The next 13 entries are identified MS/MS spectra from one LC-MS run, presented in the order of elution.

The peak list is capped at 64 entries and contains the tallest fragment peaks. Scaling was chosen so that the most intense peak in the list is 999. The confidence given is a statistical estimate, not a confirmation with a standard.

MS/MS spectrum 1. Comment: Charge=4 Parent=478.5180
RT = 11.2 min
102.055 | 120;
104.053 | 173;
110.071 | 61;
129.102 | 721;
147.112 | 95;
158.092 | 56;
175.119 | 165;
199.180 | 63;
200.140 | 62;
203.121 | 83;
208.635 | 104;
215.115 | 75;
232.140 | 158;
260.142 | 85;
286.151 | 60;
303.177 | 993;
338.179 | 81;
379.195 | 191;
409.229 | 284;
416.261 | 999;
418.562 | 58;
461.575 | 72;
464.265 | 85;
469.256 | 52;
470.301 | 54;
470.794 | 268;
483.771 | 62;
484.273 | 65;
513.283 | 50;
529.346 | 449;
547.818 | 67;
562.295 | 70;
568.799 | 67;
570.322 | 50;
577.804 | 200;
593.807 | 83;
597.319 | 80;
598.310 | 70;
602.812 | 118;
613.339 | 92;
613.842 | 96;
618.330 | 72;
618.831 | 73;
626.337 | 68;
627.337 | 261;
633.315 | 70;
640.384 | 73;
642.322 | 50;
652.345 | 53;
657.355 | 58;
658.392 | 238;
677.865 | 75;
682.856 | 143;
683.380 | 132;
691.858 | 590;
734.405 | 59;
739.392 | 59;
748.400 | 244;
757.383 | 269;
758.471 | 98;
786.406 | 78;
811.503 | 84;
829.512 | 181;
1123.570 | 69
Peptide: MKTHVKKGDEVEIIAGR
Estimated probability: 95%
Lower-ranked matches: none close
Interpreted peaks: 102.06 (immonium E), 104.05 (immonium M), 110.07 (immonium H), 158.09 (y1-NH3), 175.12 (y1), 208.64 (y4++), 215.12 (y2-NH3), 232.14 (y2), 260.14 (b2), 286.15 (y3-NH3), 303.18 (y3), 416.26 (y4), 418.56 (b11+++), 461.58 (b12+++), 513.28 (b9++), 529.35 (y5), 568.80 (b10-H2O++), 577.80 (b10++), 597.32 (b5), 618.33 (b11-H2O++), 618.83 (b11-H2O++ iso1), 627.34 (b11++), 640.38 (y6-H2O), 658.39 (y6), 682.86 (b12-H2O++), 691.86 (b12++), 739.39 (b13-H2O++), 748.40 (b13++)

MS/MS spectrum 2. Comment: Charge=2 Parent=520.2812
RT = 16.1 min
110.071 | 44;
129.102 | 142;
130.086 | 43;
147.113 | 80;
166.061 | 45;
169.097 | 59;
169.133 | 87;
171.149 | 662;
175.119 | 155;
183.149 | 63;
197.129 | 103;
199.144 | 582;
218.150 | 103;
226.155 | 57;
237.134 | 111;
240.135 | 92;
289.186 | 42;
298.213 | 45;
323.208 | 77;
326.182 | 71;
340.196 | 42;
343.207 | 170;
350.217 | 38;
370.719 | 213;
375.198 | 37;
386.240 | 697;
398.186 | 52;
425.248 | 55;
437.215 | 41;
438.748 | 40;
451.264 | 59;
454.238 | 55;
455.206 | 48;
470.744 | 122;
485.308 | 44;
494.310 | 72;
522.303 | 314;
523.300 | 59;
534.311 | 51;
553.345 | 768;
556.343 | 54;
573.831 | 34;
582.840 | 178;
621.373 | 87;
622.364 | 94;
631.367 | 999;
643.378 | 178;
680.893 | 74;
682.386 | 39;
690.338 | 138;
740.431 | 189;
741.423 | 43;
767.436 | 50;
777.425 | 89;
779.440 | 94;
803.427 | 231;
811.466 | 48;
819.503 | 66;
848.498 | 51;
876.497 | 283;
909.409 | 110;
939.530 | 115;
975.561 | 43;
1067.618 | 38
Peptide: VHLSIDAER
Estimated probability: 90%
Lower-ranked matches: none close
Interpreted peaks: 110.07 (immonium H), 175.12 (y1), 237.13 (b2), 350.22 (b3), 375.20 (y3), 470.74 (y8++), 690.34 (y6), 803.43 (y7)
Likely interfering peptide: VVVPPKGAAPSAVPAAK (3+, m/z 520.32): 147.11 (y1), 199.14 (b2), 218.15 (y2), 289.19 (y3), 298.21 (b3), 386.24 (y4), 485.31 (y5), 556.34 (y6), 643.38 (y7), 740.43 (y8), 811.47 (y9), 819.50 (b9), 939.53 (y11), 1067.62 (y12)

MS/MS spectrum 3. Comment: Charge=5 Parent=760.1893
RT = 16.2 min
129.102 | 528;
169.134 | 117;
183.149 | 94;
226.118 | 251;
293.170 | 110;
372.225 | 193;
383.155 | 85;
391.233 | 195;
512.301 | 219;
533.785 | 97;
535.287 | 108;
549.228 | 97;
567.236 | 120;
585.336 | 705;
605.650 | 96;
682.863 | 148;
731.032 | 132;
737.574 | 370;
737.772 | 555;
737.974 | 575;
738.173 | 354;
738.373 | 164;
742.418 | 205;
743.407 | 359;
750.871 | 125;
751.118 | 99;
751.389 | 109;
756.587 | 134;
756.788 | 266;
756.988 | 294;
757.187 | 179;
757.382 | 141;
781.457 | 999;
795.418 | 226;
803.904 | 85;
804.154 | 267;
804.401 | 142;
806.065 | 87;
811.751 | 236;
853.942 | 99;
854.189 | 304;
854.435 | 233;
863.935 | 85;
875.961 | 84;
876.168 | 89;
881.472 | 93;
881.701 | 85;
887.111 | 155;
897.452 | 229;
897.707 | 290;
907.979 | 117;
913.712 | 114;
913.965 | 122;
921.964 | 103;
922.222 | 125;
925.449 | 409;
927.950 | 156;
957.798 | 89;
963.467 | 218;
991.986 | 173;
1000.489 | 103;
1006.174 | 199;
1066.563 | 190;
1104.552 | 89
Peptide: LPSSPEKDRLPETSGMEKPQPQPEDNKPVPAAAQK
Estimated probability: 90%
Lower-ranked matches: none close
Interpreted peaks: 129.10 (y1-H2O), 183.15 (a2), 226.12 (int PQ), 293.17 (y6++), 391.23 (y8++), 512.30 (y10++), 585.34 (y6), 605.65 (y17+++), 682.86 (y13++), 737.57 (y34^5), 737.77 (y34^5 iso1), 737.97 (y34^5 iso2), 738.17 (y34^5 iso3), 738.37 (y14-NH3++), 756.59 (prec-H2O^5), 756.79 (prec-NH3^5), 756.99 (prec-NH3^5 iso1), 757.19 (prec-NH3^5 iso2), 757.38 (prec-NH3^5 iso3), 781.46 (y8), 795.42 (y15++), 811.75 (b22+++), 854.44 (b8), 887.11 (b24+++), 907.98 (y17++), 925.45 (b25+++), 927.95 (b17++), 963.47 (b26+++), 991.99 (b18++), 1006.17 (b27+++), 1104.55 (b20++)

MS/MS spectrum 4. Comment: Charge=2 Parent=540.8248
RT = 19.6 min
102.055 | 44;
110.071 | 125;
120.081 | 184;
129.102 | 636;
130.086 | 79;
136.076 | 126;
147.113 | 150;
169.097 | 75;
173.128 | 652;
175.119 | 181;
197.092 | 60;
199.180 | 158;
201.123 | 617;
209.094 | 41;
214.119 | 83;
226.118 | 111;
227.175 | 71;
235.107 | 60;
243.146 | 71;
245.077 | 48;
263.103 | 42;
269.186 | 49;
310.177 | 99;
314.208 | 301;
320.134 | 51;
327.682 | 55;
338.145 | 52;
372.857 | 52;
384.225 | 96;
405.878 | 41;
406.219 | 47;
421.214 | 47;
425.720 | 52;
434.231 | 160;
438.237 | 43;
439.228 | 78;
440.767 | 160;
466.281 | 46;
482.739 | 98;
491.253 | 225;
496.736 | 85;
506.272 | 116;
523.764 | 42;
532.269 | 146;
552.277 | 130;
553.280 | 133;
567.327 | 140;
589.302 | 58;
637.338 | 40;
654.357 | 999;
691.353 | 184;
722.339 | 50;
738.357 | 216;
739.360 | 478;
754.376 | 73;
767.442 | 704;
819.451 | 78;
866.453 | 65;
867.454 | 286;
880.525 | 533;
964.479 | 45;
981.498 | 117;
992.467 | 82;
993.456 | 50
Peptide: SLLISTYKR
Estimated probability: 99%
Lower-ranked matches: none close
Interpreted peaks: 136.08 (immonium Y), 173.13 (a2), 175.12 (y1), 199.18 (int LL-CO), 201.12 (b2), 227.18 (int LL), 314.21 (b3), 327.68 (y5++), 384.23 (y6++), 440.77 (y7++), 466.28 (y3), 567.33 (y4), 654.36 (y5), 767.44 (y6), 880.53 (y7)
Likely interfering peptide: EAHAPRDKDAAVDFDEIKGQPYAR (5+, m/z 540.67): 338.15 (b3), 506.27 (y4), 691.35 (y6), 819.45 (y7)

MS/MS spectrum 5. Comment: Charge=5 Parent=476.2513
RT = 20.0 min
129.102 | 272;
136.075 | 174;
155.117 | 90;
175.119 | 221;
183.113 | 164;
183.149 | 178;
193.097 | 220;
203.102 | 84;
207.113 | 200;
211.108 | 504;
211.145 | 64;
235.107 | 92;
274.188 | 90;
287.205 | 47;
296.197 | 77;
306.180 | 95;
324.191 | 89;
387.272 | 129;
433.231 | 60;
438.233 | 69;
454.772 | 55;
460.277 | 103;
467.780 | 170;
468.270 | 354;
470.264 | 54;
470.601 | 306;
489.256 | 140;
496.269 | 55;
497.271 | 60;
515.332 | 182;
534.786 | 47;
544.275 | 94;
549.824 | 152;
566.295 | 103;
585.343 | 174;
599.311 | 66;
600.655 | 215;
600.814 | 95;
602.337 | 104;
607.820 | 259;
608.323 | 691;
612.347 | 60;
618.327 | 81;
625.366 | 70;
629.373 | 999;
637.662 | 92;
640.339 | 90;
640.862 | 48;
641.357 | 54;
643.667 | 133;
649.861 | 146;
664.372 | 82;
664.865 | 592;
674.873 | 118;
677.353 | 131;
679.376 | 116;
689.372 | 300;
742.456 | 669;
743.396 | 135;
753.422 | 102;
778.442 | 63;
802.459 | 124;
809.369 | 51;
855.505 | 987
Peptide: AYITEGGTVHLSNDSKRPYLR
Estimated probability: 90%
Lower-ranked matches: none close
Interpreted peaks: 136.08 (immonium Y), 175.12 (y1), 207.11 (a2), 235.11 (b2), 460.28 (y7++), 566.30 (y9-NH3++), 600.66 (y16+++), 618.33 (y10++), 643.67 (y17+++), 674.87 (y11++), 677.35 (y18+++), 743.40 (y12++)
Likely interfering peptide: KEAPAKLSLWQR (3+, m/z 476.28): 489.26 (y3), 497.27 (b5), 602.34 (y4), 625.37 (b6), 689.37 (y5), 802.46 (y6)

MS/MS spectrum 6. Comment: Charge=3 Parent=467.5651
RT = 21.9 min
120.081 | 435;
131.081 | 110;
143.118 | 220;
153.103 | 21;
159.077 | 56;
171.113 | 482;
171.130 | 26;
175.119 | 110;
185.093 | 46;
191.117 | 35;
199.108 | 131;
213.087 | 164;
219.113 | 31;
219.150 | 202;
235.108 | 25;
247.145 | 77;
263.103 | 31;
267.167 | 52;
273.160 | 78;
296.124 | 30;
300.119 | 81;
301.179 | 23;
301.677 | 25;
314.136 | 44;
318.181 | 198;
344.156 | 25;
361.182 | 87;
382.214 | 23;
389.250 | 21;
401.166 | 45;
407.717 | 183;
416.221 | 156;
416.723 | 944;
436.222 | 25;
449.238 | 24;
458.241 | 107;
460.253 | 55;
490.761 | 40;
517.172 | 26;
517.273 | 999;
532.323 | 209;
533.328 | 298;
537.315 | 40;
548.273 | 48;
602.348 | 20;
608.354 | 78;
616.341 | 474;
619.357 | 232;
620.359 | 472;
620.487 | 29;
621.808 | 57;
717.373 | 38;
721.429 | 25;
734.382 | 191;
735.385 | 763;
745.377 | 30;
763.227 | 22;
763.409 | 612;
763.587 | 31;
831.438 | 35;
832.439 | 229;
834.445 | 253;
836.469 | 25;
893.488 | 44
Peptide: SAFDSGDLAAYRK
Estimated probability: 90%
Lower-ranked matches: none close
Interpreted peaks: 120.08 (immonium F), 131.08 (a2), 159.08 (b2), 490.76 (y9++), 537.32 (y4), 548.27 (y10++), 608.35 (y5), 621.81 (y11++), 721.43 (y6), 836.47 (y7), 893.49 (y8)
Likely interfering peptide: VAFVGVGER (2+, m/z 467.26): 171.11 (b2), 175.12 (y1), 318.18 (b3), 361.18 (y3), 460.25 (y4), 517.27 (y5), 616.34 (y6), 763.41 (y7), 834.45 (y8)

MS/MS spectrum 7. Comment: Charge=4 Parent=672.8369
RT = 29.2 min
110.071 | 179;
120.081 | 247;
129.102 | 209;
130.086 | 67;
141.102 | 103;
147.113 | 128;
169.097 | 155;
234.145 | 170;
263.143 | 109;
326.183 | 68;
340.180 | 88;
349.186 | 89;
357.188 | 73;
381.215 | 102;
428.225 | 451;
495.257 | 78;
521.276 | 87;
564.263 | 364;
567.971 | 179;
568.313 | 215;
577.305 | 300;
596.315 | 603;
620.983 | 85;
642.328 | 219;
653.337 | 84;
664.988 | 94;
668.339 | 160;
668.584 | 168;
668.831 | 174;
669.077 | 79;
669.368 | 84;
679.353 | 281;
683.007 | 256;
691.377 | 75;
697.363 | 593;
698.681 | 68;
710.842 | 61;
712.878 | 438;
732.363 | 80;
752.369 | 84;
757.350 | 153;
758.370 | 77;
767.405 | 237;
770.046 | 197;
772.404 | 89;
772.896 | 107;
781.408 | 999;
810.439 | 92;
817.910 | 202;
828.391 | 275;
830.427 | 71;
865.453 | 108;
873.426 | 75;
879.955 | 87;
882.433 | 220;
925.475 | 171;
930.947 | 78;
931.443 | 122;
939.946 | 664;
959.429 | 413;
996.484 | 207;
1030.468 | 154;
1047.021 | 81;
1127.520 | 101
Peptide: RAEAPATLDETLRHPAMADFNFSK
Estimated probability: 99%
Lower-ranked matches: none close
Interpreted peaks: 110.07 (immonium H), 120.08 (immonium F), 129.10 (y1-H2O), 130.09 (y1-NH3), 141.10 (int AP-CO), 147.11 (y1), 169.10 (int AP), 234.15 (y2), 263.14 (b5++), 340.18 (b7-H2O++), 349.19 (b7++), 357.19 (b3), 381.22 (y3), 428.23 (b4), 495.26 (y4), 521.28 (b14+++), 564.26 (y10++), 577.31 (b16+++), 596.32 (b6), 620.98 (b17+++), 642.33 (y5), 668.34 (prec-H2O++++), 668.58 (prec-NH3++++), 668.83 (prec-NH3++++ iso1), 669.08 (prec-NH3++++ iso2), 669.37 (a7), 679.35 (b7-H2O), 683.01 (b19+++), 697.36 (b7), 710.84 (y12++), 712.88 (b13++), 757.35 (y6), 770.05 (b21+++), 772.40 (b14-H2O++), 772.90 (b14-NH3++), 781.41 (b14++), 817.91 (y14++), 828.39 (y7), 865.45 (b16++), 873.43 (y15-H2O++), 882.43 (y15++), 925.48 (b9), 930.95 (y16-H2O++), 931.44 (y16-H2O++ iso1), 939.95 (y16++), 959.43 (y8), 996.48 (y17++), 1030.47 (y9), 1127.52 (y10)

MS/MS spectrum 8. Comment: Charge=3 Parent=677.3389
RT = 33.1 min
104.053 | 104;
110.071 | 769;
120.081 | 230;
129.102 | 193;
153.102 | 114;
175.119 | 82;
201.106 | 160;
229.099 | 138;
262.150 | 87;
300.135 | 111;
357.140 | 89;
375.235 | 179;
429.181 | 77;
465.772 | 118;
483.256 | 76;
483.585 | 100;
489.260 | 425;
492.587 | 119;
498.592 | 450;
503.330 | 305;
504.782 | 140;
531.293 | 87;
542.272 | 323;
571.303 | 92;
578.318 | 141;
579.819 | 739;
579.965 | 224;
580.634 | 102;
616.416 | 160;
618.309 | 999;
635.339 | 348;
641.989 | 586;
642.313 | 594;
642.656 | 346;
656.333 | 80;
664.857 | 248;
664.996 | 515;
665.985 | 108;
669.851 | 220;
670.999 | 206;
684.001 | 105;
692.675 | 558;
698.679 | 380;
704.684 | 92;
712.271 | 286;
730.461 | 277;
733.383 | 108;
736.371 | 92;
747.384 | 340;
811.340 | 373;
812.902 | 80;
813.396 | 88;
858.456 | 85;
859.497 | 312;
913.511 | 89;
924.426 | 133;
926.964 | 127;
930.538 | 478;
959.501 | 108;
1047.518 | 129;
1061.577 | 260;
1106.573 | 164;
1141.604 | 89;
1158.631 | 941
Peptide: HLDCENVIFTTDPVEAVK
Estimated probability: 90%
Lower-ranked matches: none close
Interpreted peaks: 110.07 (immonium H), 120.08 (immonium F), 129.10 (y1-H2O), 712.27 (b6), 811.34 (b7), 858.46 (y8), 924.43 (b8), 959.50 (y9), 1106.57 (y10)
Likely interfering peptide: RVERGEAPLFNSHMLDASTLPMAENLKLSR (5+, m/z 677.35): 175.12 (y1), 262.15 (y2), 375.24 (y3), 503.33 (y4), 616.42 (y5), 730.46 (y6), 859.50 (y7), 930.54 (y8), 1061.58 (y9), 1158.63 (y10)

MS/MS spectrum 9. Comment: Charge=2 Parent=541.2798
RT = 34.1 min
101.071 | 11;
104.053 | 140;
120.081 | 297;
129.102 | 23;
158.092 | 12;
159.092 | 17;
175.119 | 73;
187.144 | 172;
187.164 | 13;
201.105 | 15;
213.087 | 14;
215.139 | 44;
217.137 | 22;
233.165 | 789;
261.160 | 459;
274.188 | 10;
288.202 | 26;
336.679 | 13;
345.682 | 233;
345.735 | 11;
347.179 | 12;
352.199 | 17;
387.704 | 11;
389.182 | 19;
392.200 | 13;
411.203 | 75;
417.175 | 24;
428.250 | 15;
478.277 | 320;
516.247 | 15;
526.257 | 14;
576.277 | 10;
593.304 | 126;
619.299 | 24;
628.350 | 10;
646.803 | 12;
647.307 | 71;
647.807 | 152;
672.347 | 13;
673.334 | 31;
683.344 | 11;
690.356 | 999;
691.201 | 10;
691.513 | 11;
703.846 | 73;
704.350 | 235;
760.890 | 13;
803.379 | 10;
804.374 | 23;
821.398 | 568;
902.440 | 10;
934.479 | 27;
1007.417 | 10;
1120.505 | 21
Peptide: FIMPDGFVR
Estimated probability: 99%
Lower-ranked matches: none close
Interpreted peaks: 104.05 (immonium M), 120.08 (immonium F), 158.09 (y1-NH3), 175.12 (y1), 213.09 (int PD), 233.17 (a2), 261.16 (b2), 274.19 (y2), 336.68 (y6-H2O++), 345.68 (y6++), 392.20 (b3), 411.20 (y7++), 417.18 (int PDGF), 478.28 (y4), 516.25 (int PDGFV), 576.28 (y5-NH3), 593.30 (y5), 672.35 (y6-H2O), 673.33 (y6-NH3), 690.36 (y6), 803.38 (y7-H2O), 804.37 (y7-NH3), 821.40 (y7), 934.48 (y8)

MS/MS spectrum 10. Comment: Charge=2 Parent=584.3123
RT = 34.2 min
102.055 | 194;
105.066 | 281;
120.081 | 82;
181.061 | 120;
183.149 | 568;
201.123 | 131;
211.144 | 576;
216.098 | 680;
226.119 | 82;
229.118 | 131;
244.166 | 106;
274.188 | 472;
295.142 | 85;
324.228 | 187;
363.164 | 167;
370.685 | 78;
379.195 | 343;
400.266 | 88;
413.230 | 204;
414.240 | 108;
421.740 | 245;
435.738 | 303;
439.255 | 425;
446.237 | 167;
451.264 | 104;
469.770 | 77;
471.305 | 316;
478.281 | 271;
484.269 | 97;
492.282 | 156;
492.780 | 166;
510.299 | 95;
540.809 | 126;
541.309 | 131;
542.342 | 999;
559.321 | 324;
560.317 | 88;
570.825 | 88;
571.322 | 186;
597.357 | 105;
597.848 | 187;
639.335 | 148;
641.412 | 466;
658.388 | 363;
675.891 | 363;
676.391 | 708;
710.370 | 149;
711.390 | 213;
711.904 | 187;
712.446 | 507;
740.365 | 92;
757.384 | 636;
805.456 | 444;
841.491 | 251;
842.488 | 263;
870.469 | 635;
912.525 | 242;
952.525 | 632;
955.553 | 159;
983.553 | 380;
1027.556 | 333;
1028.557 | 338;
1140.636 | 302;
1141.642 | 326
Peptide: SQFFVIGDVR
Estimated probability: 99%
Lower-ranked matches: none close
Interpreted peaks: 120.08 (immonium F), 216.10 (b2), 274.19 (y2), 363.16 (b3), 446.24 (y4), 541.31 (y5-H2O), 559.32 (y5), 658.39 (y6), 805.46 (y7), 952.53 (y8)
Likely interfering peptide: KREVEDLLPLLDAEAVAARPK (4+, m/z 584.09): 244.17 (y2), 400.27 (y3), 471.31 (y4), 542.34 (y5), 641.41 (y6), 712.45 (y7), 757.38 (b6), 841.49 (y8), 870.47 (b7), 912.53 (y9), 983.55 (b8), 1027.56 (y10), 1140.64 (y11)

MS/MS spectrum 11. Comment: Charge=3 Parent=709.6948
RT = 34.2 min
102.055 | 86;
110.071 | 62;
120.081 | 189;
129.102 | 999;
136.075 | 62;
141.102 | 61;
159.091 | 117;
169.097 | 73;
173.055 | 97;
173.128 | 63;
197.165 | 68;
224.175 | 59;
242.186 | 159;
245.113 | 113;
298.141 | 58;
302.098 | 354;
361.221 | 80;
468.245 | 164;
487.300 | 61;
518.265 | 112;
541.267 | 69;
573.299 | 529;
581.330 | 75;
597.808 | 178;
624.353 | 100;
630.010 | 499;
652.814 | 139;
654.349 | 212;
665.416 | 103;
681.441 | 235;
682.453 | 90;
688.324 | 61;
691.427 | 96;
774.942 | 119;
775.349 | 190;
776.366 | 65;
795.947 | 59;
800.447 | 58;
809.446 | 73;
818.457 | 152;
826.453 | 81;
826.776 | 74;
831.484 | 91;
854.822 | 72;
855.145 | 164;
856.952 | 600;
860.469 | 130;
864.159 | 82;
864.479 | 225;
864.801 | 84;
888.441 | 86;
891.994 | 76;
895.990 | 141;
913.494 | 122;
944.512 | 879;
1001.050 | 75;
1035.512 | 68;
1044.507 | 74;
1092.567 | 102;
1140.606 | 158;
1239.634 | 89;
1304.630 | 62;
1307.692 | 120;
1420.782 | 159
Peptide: DGELPVRPEVFLSDPDSVR
Estimated probability: 99%
Lower-ranked matches: none close
Interpreted peaks: 102.06 (immonium E), 120.08 (immonium F), 173.06 (b2), 302.10 (b3), 361.22 (y3), 573.30 (y5), 688.32 (y6), 856.95 (y15++), 888.44 (y8), 913.49 (y16++), 1035.51 (y9), 1092.57 (b10), 1239.63 (b11)

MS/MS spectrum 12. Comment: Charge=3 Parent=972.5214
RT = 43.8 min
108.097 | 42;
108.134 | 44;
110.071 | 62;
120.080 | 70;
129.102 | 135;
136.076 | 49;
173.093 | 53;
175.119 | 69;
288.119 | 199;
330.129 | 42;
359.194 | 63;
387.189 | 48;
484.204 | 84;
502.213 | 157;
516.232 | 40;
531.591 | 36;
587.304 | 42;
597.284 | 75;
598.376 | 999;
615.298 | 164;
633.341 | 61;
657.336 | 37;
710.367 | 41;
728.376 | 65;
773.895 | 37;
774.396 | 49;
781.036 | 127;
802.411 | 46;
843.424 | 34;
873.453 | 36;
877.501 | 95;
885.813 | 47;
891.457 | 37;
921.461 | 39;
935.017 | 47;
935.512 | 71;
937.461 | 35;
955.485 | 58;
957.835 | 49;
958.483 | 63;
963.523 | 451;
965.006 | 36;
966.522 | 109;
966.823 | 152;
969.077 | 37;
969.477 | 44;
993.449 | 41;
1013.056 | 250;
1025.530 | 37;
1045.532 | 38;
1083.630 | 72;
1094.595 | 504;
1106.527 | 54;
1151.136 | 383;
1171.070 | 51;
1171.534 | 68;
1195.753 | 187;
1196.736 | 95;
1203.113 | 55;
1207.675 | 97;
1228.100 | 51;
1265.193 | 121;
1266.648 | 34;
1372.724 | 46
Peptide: TADVDIIYVGDMVVNDPPRLILPHPR
Estimated probability: 90%
Lower-ranked matches: none close
Interpreted peaks: 110.07 (immonium H), 136.08 (immonium Y), 173.09 (b2), 175.12 (y1), 288.12 (b3), 330.13 (int DVD), 359.19 (a4), 387.19 (b4), 484.20 (b5-H2O), 502.21 (b5), 587.30 (a6), 597.28 (b6-H2O), 598.38 (y10++), 615.30 (b6), 710.37 (b7-H2O), 728.38 (b7), 877.50 (y15++), 891.46 (b8), 935.02 (y16++), 935.51 (y16++ iso1), 963.52 (y17++), 966.52 (prec-H2O+++), 1013.06 (y18++), 1094.60 (y19++), 1151.14 (y20++), 1195.75 (y10), 1207.68 (y21++), 1265.19 (y22++)

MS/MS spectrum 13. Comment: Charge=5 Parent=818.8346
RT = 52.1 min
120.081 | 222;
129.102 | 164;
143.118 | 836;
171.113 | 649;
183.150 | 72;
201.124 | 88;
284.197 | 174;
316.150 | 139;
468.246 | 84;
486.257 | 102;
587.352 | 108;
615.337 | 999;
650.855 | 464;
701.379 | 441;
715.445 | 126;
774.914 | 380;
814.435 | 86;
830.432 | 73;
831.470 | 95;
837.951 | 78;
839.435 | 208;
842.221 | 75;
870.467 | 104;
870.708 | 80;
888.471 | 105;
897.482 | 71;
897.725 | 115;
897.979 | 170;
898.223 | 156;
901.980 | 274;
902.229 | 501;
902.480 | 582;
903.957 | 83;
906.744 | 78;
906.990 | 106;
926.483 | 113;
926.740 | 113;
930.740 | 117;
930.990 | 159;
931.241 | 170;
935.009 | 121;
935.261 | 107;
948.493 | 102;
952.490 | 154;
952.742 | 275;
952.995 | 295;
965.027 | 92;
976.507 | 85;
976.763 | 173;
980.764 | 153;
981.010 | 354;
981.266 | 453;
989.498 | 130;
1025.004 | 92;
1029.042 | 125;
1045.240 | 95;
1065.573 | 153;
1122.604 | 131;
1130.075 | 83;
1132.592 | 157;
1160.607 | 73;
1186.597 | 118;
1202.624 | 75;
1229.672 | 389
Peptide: AVLSDPISDFLTRLKNASLAGNEEFTAPCSNIKVEIAR
Estimated probability: 90%
Lower-ranked matches: none close
Interpreted peaks: 120.08 (immonium F), 143.12 (a2), 171.11 (b2), 201.12 (int LS), 284.20 (b3), 316.15 (int LSD), 468.25 (b5-H2O), 486.26 (b5), 587.35 (y5), 615.34 (y11++), 650.86 (y12++), 701.38 (y13++), 715.45 (y6), 774.91 (y14++), 830.43 (y15-H2O++), 839.44 (y15++), 903.96 (y16++), 965.03 (b18++), 1025.00 (y19++), 1229.67 (y11)

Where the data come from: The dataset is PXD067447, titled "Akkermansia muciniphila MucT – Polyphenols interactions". The sample was taken from Akkermansia muciniphila ATCC BAA-835. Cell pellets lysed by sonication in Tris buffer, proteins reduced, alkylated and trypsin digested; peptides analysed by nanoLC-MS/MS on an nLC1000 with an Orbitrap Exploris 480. Experimental condition: strain: MucT (ATCC BAA-835); material: cells; medium: basal medium; treatment: vehicle control; time: 12 h. The protein sample was treated with trypsin for digestion. Instrument used: Orbitrap Exploris 480. Fragmentation used: HCD.